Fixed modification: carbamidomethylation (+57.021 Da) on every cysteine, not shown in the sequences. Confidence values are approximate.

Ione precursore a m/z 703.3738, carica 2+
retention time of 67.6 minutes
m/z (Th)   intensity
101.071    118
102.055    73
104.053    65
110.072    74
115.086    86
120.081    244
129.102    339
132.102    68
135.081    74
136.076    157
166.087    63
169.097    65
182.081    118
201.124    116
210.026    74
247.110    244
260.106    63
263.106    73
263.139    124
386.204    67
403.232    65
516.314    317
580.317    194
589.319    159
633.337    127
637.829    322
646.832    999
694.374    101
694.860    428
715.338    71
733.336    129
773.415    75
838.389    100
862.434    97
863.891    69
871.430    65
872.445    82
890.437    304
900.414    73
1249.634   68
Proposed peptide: RALYEQEIRDL (99%)
Molecular formula: C61H100N18O20
Mass error: -2.2 ppm
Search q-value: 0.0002
Order not fixed by the main ion series: A2-E5, Q6-E7
Peak annotations: immonium Q (101.07), immonium E (102.06), y1 (132.10), immonium Y (136.08), y3-NH3 (386.20), y3 (403.23), y4 (516.31), b9++ (580.32), b5 (633.34), b10++ (637.83), prec-H2O++ (694.37), prec-NH3++ (694.86), y6 (773.42), b7 (890.44), y10 (1249.63)

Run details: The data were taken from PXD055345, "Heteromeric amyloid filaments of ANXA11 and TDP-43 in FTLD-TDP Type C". Sample: Homo sapiens. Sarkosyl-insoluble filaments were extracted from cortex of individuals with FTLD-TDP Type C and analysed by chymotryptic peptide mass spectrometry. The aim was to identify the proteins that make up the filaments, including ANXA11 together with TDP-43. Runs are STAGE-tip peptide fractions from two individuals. Recorded for this sample: material: prefrontal cortex, sarkosyl-insoluble filament extract; clinical group: FTLD-TDP type C; extract: sarkosyl-insoluble, chymotrypsin digest; fraction: 2. enzyme=chymotrypsin. MS/MS on Q Exactive Plus, fragmentation by HCD.